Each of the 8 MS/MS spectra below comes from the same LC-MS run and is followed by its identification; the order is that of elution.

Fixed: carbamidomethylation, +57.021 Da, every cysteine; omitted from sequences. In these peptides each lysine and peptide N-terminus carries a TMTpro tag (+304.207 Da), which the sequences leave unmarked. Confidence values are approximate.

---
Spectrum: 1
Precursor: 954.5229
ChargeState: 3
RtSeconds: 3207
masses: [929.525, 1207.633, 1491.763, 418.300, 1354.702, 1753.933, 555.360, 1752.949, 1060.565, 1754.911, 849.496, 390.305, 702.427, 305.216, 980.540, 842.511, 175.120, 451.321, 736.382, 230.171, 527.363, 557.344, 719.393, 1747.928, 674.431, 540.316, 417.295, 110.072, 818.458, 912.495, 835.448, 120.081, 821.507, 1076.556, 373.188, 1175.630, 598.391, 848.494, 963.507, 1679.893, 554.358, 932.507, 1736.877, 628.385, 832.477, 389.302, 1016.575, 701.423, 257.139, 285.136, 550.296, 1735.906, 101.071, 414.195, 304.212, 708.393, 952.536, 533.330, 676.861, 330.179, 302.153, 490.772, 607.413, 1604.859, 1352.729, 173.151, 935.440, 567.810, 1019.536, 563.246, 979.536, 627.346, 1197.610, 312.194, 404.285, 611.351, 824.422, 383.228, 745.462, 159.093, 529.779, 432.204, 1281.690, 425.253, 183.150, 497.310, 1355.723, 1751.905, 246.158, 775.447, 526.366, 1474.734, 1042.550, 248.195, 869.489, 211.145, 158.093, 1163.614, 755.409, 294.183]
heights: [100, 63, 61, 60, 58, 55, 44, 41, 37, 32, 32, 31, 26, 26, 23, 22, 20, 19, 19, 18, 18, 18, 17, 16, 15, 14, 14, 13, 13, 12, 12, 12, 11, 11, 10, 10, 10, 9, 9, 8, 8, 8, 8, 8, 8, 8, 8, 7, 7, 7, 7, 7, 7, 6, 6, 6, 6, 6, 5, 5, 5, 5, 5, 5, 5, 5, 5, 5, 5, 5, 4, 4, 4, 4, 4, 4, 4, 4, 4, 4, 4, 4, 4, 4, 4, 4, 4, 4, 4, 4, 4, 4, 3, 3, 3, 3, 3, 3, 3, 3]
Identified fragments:
| m/z | ion |
|---|---|
| 451.321 | y1 +K |
| 598.391 | y2 +F |
| 745.462 | y3 +F |
| 842.511 | y4 +P |
| 1016.575 | y6 +SS |
| 404.285 | b1 +V |
| 533.330 | b2 +E |
| 719.393 | b4 +GE |
| 818.458 | b5 +V |
| 932.507 | b6 +N |
| 1019.536 | b7 +S |
| 1076.556 | b8 +G |
| 1175.630 | b9 +V |
| 835.448 | y13-NH3++ |
| 101.071 | imm(Q) |
| 120.081 | imm(F) |
| 305.216 | intact tag |
Matches:
1. VEGEVNSGVGQDGSLLSSPFFK (strong, 90%)
Mass error: +12.7 ppm
Backbone bonds with an ion: 13 of 21
Organism: Mus musculus
Likely interfering peptide: GMGWVQFSSQEELQNALQQEHHIIDGVK [z=4] - b3 550.296, y3 607.413, b4 736.382, b6 963.507, b8 1197.610

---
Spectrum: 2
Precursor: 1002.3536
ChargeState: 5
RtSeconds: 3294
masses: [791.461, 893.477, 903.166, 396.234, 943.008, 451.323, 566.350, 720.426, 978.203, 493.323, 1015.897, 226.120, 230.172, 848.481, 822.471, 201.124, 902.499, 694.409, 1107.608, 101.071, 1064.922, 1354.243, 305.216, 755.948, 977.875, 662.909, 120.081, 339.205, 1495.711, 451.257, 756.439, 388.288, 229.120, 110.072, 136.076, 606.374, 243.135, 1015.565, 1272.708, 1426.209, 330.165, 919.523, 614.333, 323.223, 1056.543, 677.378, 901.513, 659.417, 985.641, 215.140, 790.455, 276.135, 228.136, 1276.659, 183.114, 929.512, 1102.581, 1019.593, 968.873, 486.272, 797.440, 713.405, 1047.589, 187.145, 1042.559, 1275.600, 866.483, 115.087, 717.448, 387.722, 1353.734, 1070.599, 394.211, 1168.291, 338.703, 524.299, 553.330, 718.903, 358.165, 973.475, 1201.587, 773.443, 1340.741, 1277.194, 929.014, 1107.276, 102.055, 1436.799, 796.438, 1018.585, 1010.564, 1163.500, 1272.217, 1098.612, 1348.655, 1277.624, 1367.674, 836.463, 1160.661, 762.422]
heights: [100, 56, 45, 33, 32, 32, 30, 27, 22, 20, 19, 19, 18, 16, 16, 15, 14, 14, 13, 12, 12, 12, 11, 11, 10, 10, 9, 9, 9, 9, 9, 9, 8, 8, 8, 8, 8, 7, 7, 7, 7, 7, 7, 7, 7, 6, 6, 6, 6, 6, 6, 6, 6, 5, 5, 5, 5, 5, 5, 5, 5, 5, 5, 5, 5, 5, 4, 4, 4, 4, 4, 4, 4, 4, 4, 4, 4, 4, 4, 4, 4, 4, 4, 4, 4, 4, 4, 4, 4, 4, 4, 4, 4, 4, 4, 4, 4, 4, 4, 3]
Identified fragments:
| m/z | ion |
|---|---|
| 451.323 | y1 +K |
| 566.350 | y2 +D |
| 694.409 | y3 +Q |
| 791.461 | y4 +P |
| 396.234 | y4++ |
| 919.523 | y5 +Q |
| 1018.585 | y6 +V |
| 553.330 | b2 +FT |
| 985.641 | b3 +K |
| 493.323 | b3++ |
| 606.374 | b5++ +PE |
| 662.909 | b6++ +L |
| 720.426 | b7++ +D |
| 755.948 | b8++ +A |
| 893.477 | b10++ +CD |
| 943.008 | b11++ +V |
| 1272.217 | b14++ +PEK |
| 848.481 | b14+++ |
| 1353.734 | b15++ +Y |
| 977.875 | b17+++ +PQ |
| 1015.565 | b18+++ +L |
| 1107.276 | b20+++ +FQ |
| 677.378 | y3-NH3 |
| 338.703 | y3-H2O++ |
| 773.443 | y4-H2O |
| 387.722 | y4-NH3++ |
| 901.513 | y5-H2O |
| 902.499 | y5-NH3 |
| 451.257 | y5-H2O++ |
| 836.463 | y12-NH3++ |
| 183.114 | int(VT-H2O) |
| 187.145 | int(TL-CO) |
| 201.124 | int(VT) |
| 215.140 | int(TL) |
| 226.120 | int(PQ) |
| 228.136 | int(QV) |
| 229.120 | int(LD) |
| 243.135 | int(EL) |
| 276.135 | int(FQ) |
| 339.205 | int(PQL) |
| 358.165 | int(ELD) |
| 486.272 | int(PQLF) |
| 614.333 | int(PQLFQ) |
| 713.405 | int(PQLFQV) |
| 822.471 | int(PEKY) |
| 1047.589 | int(PEKYPQ) |
| 101.071 | imm(Q) |
| 102.055 | imm(E) |
| 120.081 | imm(F) |
| 136.076 | imm(Y) |
| 305.216 | intact tag |
| 978.203 | b17+++ isotope |
| 1015.897 | b18+++ isotope |
| 1107.608 | b20+++ isotope |
| 1272.708 | b14++ isotope |
| 1354.243 | b15++ isotope |
Matches:
1. FTKPELDACDVPEKYPQLFQVTLDIEVQPQDK (very strong, 99%)
Mass error: +4.4 ppm
Backbone bonds with an ion: 19 of 31
Organism: Mus musculus

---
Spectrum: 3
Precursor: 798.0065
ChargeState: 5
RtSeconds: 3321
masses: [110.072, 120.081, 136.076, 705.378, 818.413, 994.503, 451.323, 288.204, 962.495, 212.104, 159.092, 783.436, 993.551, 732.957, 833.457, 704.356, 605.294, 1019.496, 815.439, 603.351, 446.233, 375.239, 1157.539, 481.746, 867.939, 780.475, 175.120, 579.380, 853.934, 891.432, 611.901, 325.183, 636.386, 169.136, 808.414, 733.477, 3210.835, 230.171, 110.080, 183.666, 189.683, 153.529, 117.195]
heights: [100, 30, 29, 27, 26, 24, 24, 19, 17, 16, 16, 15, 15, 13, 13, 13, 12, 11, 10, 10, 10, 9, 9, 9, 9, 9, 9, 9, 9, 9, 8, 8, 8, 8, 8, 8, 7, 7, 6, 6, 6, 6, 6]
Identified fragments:
| m/z | ion |
|---|---|
| 175.120 | y1 +R |
| 288.204 | y2 +L |
| 375.239 | y3 +S |
| 603.351 | y5 +VE |
| 993.551 | y9 |
| 783.436 | y14++ |
| 808.414 | b5 |
| 994.503 | b7 +AD |
| 1157.539 | b8 +Y |
| 704.356 | b10++ +LH |
| 818.413 | b12++ +LD |
| 867.939 | b13++ +V |
| 1019.496 | b16++ +MDG |
| 636.386 | a3 |
| 212.104 | int(PN) |
| 110.072 | imm(H) |
| 120.081 | imm(F) |
| 136.076 | imm(Y) |
Matches:
1. MLDSGADYLHLDVMDGHFVPNITFGHPVVESLR (strong, 90%)
Mass error: +3.4 ppm
Backbone bonds with an ion: 13 of 32
Organism: Mus musculus

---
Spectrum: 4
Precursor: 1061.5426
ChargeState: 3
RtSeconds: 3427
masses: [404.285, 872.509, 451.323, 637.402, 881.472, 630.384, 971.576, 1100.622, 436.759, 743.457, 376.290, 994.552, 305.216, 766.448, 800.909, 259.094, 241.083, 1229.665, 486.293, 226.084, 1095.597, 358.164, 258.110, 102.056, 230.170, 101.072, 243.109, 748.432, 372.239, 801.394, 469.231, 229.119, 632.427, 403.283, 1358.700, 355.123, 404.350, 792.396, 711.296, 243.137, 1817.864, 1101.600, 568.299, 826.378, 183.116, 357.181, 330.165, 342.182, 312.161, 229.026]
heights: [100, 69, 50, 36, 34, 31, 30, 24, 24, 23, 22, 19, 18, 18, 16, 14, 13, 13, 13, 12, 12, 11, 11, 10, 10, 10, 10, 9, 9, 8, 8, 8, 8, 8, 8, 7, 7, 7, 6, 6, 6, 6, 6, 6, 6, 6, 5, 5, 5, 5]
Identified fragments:
| m/z | ion |
|---|---|
| 451.323 | y1 +K |
| 637.402 | y2 +W |
| 766.448 | y3 +E |
| 881.472 | y4 +D |
| 994.552 | y5 +L |
| 1095.597 | y6 +T |
| 404.285 | b1 +V |
| 630.384 | b3 +PE |
| 743.457 | b4 +L |
| 872.509 | b5 +E |
| 971.576 | b6 +V |
| 1100.622 | b7 +E |
| 1229.665 | b8 +E |
| 1358.700 | b9 +E |
| 748.432 | y3-H2O |
| 376.290 | a1 |
| 229.119 | int(EV) |
| 241.083 | int(EE-H2O) |
| 243.109 | int(NQ) |
| 243.137 | int(EL) |
| 258.110 | int(QE) |
| 259.094 | int(EE) |
| 330.165 | int(TLD) |
| 357.181 | int(VQE) |
| 358.164 | int(EVE) |
| 469.231 | int(PELE) |
| 568.299 | int(PELEV) |
| 101.072 | imm(Q) |
| 102.056 | imm(E) |
| 305.216 | intact tag |
Matches:
1. VPELEVEEENQVQEMTLDEWK (very strong, 99%)
Mass error: +2.3 ppm
Backbone bonds with an ion: 14 of 20
Organism: Mus musculus

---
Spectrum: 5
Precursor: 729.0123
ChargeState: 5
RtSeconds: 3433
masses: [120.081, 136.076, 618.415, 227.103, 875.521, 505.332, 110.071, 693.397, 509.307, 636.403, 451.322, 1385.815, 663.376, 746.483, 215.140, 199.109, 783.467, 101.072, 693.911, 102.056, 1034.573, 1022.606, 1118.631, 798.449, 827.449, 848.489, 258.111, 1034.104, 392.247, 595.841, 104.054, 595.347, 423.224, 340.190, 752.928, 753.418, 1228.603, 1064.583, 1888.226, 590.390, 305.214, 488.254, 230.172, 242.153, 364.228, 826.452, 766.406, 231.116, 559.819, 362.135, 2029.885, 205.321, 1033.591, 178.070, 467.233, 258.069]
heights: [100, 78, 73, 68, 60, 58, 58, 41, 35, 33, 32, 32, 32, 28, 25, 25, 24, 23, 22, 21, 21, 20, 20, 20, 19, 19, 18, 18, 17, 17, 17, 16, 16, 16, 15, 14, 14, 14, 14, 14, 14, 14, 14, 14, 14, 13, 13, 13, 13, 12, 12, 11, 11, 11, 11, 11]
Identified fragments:
| m/z | ion |
|---|---|
| 451.322 | y1 +K |
| 636.403 | y3 +GQ |
| 783.467 | y4 +F |
| 1118.631 | y7 +PTH |
| 559.819 | y7++ |
| 595.347 | y8++ +A |
| 693.397 | y10++ +PV |
| 1033.591 | y16++ |
| 798.449 | y19+++ +ITI |
| 392.247 | b1 +S |
| 505.332 | b2 +I |
| 618.415 | b3 +I |
| 746.483 | b4 +Q |
| 875.521 | b5 +E |
| 752.928 | y11-H2O++ |
| 753.418 | y11-NH3++ |
| 199.109 | int(PT) |
| 215.140 | int(IT) |
| 227.103 | int(PE) |
| 242.153 | int(IQ) |
| 258.111 | int(QE) |
| 340.190 | int(PEI) |
| 101.072 | imm(Q) |
| 102.056 | imm(E) |
| 110.071 | imm(H) |
| 120.081 | imm(F) |
| 305.214 | intact tag |
Matches:
1. SIIQEFPEITILTTEVHPVAPTHFGQK (very strong, 99%)
Mass error: +2.5 ppm
Backbone bonds with an ion: 13 of 26
Organism: Mus musculus

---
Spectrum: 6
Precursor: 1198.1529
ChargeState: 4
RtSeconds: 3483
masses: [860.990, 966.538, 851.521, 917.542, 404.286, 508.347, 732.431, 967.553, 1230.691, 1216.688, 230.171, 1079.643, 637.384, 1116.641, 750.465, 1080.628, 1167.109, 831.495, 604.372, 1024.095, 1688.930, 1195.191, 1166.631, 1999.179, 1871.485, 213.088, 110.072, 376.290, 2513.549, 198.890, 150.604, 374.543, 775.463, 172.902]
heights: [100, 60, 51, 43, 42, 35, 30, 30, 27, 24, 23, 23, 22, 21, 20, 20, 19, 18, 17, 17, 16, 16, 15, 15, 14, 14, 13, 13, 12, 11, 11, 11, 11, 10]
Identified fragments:
| m/z | ion |
|---|---|
| 508.347 | y2 +GK |
| 637.384 | y3 +E |
| 750.465 | y4 +L |
| 851.521 | y5 +T |
| 404.286 | b1 +V |
| 604.372 | b3 +AE |
| 732.431 | b4 +Q |
| 831.495 | b5 +V |
| 1116.641 | b8 +GID |
| 860.990 | b11++ +KGD |
| 917.542 | b12++ +I |
| 376.290 | a1 |
| 213.088 | int(PD) |
| 110.072 | imm(H) |
Matches:
1. VAEQVGIDKGDIPDLTQAPSSLMETLEQHLNTLEGK (strong, 90%)
Mass error: +3.1 ppm
Backbone bonds with an ion: 11 of 35
Organism: Mus musculus

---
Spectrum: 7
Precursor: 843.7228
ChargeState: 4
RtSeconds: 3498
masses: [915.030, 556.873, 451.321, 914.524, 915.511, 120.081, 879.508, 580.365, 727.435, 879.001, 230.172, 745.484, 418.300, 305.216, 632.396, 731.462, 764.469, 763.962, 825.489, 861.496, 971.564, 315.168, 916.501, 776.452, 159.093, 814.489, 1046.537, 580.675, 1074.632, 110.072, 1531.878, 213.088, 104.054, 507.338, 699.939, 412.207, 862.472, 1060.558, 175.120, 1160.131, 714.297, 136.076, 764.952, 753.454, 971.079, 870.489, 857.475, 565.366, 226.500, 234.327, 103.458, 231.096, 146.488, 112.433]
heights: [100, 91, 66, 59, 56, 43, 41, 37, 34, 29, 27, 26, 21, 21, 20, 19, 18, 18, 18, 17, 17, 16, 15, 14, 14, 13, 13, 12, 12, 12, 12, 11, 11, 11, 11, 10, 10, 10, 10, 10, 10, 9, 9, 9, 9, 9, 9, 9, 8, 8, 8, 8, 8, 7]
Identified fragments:
| m/z | ion |
|---|---|
| 451.321 | y1 +K |
| 580.365 | y2 +E |
| 727.435 | y3 +F |
| 1046.537 | y6 +MGM |
| 418.300 | b1 +I |
| 507.338 | b3++ +YK |
| 556.873 | b4++ +V |
| 763.962 | b8++ |
| 814.489 | b9++ +T |
| 879.001 | b10++ +E |
| 914.524 | b11++ +A |
| 870.489 | b10-NH3++ |
| 315.168 | int(SNL) |
| 104.054 | imm(M) |
| 120.081 | imm(F) |
| 136.076 | imm(Y) |
| 305.216 | intact tag |
| 764.469 | b8++ isotope |
| 879.508 | b10++ isotope |
| 915.030 | b11++ isotope |
Matches:
1. IYKVPSTETEALASNLMGMFEK (very strong, 99%)
Mass error: +8.4 ppm
Backbone bonds with an ion: 11 of 21
Organism: Mus musculus

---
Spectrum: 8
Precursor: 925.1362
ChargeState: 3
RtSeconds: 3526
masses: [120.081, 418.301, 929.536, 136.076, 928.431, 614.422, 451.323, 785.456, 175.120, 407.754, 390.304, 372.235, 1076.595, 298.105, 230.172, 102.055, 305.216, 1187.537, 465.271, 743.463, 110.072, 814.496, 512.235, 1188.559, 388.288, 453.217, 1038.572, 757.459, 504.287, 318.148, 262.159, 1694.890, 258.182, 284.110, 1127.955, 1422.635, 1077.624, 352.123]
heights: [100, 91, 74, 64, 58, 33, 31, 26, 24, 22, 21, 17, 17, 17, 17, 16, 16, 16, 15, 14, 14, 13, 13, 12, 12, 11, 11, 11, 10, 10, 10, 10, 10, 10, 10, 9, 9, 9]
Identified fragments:
| m/z | ion |
|---|---|
| 175.120 | y1 +R |
| 928.431 | y7 |
| 1187.537 | y10 +STA |
| 418.301 | b1 +I |
| 614.422 | b3 +PV |
| 743.463 | b4 +E |
| 814.496 | b5 +A |
| 929.536 | b6 +D |
| 1076.595 | b7 +F |
| 390.304 | a1 |
| 318.148 | int(PGY) |
| 512.235 | int(PVEAD) |
| 102.055 | imm(E) |
| 120.081 | imm(F) |
| 136.076 | imm(Y) |
| 305.216 | intact tag |
Matches:
1. IPVEADFLYAYSTAPGYYSWR (strong, 90%)
Mass error: +3.9 ppm
Backbone bonds with an ion: 9 of 20
Organism: Mus musculus

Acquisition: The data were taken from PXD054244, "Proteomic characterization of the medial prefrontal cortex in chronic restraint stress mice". The sample under study is from Mus musculus. Cleavage enzyme: trypsin. MS/MS acquired on Orbitrap Fusion Lumos.